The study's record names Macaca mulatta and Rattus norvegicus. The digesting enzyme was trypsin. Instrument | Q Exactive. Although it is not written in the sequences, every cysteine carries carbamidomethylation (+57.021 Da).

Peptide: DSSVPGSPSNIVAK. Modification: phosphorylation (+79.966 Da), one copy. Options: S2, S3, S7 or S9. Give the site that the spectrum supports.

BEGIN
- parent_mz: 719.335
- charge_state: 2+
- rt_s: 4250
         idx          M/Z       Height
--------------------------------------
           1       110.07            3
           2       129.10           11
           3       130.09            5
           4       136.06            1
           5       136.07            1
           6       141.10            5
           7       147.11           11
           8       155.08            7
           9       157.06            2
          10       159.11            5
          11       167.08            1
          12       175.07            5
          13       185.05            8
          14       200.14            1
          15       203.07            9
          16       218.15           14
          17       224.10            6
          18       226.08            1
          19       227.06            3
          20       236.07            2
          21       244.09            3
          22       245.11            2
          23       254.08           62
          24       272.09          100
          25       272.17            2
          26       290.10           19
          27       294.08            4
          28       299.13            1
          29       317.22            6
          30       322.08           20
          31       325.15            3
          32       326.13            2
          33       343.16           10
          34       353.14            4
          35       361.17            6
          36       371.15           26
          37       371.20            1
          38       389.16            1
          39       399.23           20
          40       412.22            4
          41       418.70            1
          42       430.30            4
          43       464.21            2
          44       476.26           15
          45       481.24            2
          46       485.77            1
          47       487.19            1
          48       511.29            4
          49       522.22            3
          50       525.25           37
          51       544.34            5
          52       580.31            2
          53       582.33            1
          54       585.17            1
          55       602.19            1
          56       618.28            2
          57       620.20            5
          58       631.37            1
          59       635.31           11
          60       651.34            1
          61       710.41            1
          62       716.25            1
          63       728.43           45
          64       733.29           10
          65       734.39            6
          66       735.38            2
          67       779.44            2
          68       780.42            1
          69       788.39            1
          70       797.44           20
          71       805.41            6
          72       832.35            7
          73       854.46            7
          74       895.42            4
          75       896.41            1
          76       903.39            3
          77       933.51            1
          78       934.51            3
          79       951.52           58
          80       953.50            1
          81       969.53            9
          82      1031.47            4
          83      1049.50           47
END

The modification must be on S7, not on S9, to fit y6 at 631.37 and y7 at 728.43. The ion evidence from b3 at 290.10, y10^2 at 525.25 and y10 at 1049.50 matches a modified S7 and not a modification on S3. Putting the modification on S7 matches b3 at 290.10, y10^2 at 525.25 and y10 at 1049.50; putting it on S2 does not. With the modification at S7, the peptide reads DSSVPGS[Phospho]PSNIVAK.

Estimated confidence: 99%
Fragment matches:
- b3-H2O, 272.09
- y10-H3PO4, 951.52
- y10, 1049.50
- y7, 728.43
- y10^2, 525.25
- b4-H2O, 371.15
- y8-H3PO4^2, 399.23
- y8-H3PO4, 797.44
- int(PGS[Phospho]), 322.08
- b3, 290.10
- y10-H3PO4^2, 476.26
- y2, 218.15
- y1, 147.11
- y1-H2O, 129.10
- b2, 203.07
- b2-H2O, 185.05
- int(PG), 155.08
- y9-H3PO4, 854.46
- a4, 361.17
- y3, 317.22
- a2, 175.07
- y1-NH3, 130.09
- int(PGS[Phospho]PSN), 620.20
- y5, 544.34
- y8, 895.42
- y4, 430.30
- int(PSNI), 412.22
- int(PSNIV), 511.29
- y2-H2O, 200.14
- int(PSN), 299.13
- int(PSNIVA), 582.33
- y7-H2O, 710.41
- b4, 389.16
- y6, 631.37